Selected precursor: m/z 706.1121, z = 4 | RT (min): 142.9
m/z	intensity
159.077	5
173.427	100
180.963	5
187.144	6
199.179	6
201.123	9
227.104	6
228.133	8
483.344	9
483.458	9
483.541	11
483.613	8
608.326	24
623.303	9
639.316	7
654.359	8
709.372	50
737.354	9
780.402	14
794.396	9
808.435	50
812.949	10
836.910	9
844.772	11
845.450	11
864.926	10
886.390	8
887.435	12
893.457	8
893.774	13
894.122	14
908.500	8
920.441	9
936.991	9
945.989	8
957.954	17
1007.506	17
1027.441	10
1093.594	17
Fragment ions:
608.326  y5
709.372  y6
808.435  y7
1093.594  y10
844.772  y23+++
893.774  y24+++
1027.441  b10
864.926  b16++
893.457  b17++
957.954  b18++
1007.506  b19++
201.123  int. VT
Best hit: AAFEEAEHAAKFAELLGEVVTSSTK[Carboxymethyl]K [very weak, 35%]
Precursor neutral mass: 2820.419 Da

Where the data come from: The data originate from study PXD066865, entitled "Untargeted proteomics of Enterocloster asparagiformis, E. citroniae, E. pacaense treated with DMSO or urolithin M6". Sample conditions: material: cell lysate; treatment: vehicle (DMSO); time: 4 h. Protein digestion was performed with trypsin. Instrument used: Orbitrap Fusion.